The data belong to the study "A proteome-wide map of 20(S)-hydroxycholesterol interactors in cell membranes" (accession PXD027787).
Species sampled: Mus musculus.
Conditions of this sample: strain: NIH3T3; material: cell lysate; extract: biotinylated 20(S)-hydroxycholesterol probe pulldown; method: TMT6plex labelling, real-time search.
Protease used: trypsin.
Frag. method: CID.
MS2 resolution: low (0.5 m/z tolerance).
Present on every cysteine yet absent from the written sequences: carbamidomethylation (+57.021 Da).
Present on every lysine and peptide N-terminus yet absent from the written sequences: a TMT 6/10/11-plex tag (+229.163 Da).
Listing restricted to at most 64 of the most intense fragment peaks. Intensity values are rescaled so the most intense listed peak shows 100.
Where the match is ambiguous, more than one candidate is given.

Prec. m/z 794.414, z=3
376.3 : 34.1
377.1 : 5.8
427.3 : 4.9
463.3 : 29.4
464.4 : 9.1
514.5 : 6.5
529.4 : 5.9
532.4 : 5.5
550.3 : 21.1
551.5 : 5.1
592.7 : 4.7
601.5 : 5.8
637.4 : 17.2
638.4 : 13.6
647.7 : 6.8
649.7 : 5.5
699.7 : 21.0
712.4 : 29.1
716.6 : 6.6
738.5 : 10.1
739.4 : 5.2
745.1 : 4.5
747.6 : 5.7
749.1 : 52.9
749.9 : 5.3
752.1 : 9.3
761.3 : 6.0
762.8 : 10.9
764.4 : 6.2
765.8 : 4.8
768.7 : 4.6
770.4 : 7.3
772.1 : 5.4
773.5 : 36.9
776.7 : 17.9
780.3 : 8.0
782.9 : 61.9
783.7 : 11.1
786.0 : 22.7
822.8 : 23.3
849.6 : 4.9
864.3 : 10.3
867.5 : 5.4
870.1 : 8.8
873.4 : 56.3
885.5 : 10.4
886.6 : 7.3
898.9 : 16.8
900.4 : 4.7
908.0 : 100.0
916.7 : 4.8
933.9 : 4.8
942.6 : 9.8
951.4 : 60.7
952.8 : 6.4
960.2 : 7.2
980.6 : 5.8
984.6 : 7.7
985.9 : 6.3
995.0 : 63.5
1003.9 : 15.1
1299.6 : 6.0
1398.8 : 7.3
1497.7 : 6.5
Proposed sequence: YYVQDGDLDVVFTSSSK (confidence 99%)
Formula: C102[13C]8H167N21[15N]2O35
Neutral mass: 2380.220 Da
Order taken from the database: Y2-V10
Marked peaks: y(16)++ at 995.0 | b(13)++ at 873.4 | b(11)++ at 749.1 | y(1) at 376.3 | y(2) at 463.3 | b(12)++ at 822.8 | y(3) at 550.3 | b(10)++ at 699.7 | y(4) at 637.4 | b(16)++ at 1003.9 | y(6) at 885.5 | y(14)++ or b(13)-H2O++ at 864.3 | y(5) at 738.5 | y(2) isotope at 464.4 | y(7) at 984.6 | y(6) isotope at 886.6 | b(15)++ at 960.2 | y(1) isotope at 377.1 | y(3)-H2O at 532.4 | y(6)-H2O at 867.5 | y(5) isotope at 739.4 | y(3) isotope at 551.5 | b(14)++ at 916.7